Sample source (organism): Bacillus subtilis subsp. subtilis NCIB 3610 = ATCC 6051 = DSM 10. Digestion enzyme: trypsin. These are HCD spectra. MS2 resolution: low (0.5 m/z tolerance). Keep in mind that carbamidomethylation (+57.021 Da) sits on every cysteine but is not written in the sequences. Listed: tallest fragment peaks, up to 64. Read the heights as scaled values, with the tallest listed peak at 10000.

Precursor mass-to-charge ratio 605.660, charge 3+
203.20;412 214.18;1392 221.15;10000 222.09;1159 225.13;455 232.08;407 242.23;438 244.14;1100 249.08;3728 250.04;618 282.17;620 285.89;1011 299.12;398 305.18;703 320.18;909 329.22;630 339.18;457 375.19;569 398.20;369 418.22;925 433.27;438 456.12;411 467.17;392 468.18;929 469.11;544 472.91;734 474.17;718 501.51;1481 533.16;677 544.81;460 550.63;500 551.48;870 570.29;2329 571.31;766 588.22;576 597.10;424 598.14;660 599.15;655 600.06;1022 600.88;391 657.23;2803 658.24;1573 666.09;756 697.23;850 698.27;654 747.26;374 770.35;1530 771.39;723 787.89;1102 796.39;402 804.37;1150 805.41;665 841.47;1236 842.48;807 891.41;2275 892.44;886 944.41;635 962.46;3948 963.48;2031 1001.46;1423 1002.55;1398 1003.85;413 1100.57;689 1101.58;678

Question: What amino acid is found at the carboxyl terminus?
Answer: The residue is arginine (R).

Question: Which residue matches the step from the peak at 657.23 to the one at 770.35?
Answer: The spacing comes out at 113.12. That corresponds to leucine or isoleucine (L/I), residue mass 113.08.

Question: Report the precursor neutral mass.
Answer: M = (m/z − 1.00728) × 3 = 1813.958 Da.

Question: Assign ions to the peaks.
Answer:
- 657.23: y(6)
- 570.29: y(5)
- 658.24: y(6) 13C
- 770.35: y(7)
- 501.51: y(9)++
- 1001.46: y(9)
- 841.47: y(8)
- 787.89: y(15)++
- 285.89: y(5)++
- 468.18: b(5)-NH3
- 697.23: b(7)-H2O
- 842.48: y(8) 13C
- 571.31: y(5) 13C
- 771.39: y(7) 13C
- 1100.57: y(10)
- 598.14: b(6)-H2O
- 588.22: a(6)
- 339.18: b(4)-NH3
- 225.13: b(2)-NH3
- 299.12: b(3)
- 467.17: b(5)-H2O

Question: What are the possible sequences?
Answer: QIGGEMVVCAISPAVKR [99%]

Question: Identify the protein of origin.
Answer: Anti-sigma F factor antagonist (spoIIAA, P10727), residues 73 to 89.

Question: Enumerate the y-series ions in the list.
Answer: y5, y6, y7, y8, y9, y10 and y15.

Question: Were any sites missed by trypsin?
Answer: Missed after K16; count 1.

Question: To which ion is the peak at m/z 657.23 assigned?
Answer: m/z 657.23 is labelled y(6), which refers to the last 6 residues (SPAVKR), charge 1+.